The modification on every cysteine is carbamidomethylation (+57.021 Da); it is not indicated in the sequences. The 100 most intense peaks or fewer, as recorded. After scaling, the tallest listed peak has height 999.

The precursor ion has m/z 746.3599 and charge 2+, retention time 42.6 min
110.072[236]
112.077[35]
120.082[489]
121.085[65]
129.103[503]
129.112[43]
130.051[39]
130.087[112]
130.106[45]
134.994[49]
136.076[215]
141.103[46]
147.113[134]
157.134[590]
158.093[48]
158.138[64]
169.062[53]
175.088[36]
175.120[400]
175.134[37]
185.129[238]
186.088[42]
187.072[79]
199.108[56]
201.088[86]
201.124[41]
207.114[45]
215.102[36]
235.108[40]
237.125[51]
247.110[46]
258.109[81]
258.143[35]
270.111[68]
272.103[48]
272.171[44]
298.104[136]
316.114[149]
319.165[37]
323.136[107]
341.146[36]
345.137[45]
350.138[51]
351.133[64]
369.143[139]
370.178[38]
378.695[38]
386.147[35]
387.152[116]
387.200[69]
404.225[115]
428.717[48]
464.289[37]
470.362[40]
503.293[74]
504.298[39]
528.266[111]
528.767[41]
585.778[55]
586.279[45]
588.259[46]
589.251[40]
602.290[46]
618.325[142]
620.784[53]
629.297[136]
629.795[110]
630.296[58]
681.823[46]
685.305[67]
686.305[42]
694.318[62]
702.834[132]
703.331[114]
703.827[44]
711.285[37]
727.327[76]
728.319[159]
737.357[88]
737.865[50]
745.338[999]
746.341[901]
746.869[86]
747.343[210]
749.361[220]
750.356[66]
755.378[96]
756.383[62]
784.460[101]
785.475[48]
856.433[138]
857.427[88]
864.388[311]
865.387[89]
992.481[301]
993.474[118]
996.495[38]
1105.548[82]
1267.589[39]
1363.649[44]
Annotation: 175.120 is y1, 387.200 is y3, 602.290 is y5, 749.361 is y6, 864.388 is y7, 992.481 is y8, 187.072 is b2, 316.114 is b3, 387.152 is b4, 158.093 is y1-NH3, 370.178 is y3-NH3, 169.062 is b2-H2O, 298.104 is b3-H2O, 369.143 is b4-H2O, 737.357 is parent-H2O 2+, 258.109 is internal-GEA, 120.082 is imm(F), 129.112 is imm(R), 121.085 is imm(F) 13C, 737.865 is parent-H2O 2+ 13C, 865.387 is y7 13C
First choice: EGEAIKDFTNPDR [firm, 99%]
Modified residues: none
Elemental formula: C63H98N18O24
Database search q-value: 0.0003
Order taken from the database: E1-G2, T9-N10, P11-D12

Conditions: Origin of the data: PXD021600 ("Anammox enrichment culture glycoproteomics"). Species listed for the study: Candidatus Kuenenia stuttgartensis and Candidatus Brocadia sapporoensis. The study characterises the surface-layer protein glycosylation of anammox bacteria, mainly Ca. Kuenenia stuttgartiensis, using a new untargeted glycoproteomics approach that bins glycan masses from high-resolution shotgun proteomics data. Enrichment culture biomass and a gel-isolated putative surface-layer protein of Ca. Brocadia sapporoensis were analysed. Experimental condition: material: enrichment culture biomass. Peptides were produced with trypsin as the protease. Tandem mass spectra were obtained on Q Exactive by means of HCD fragmentation.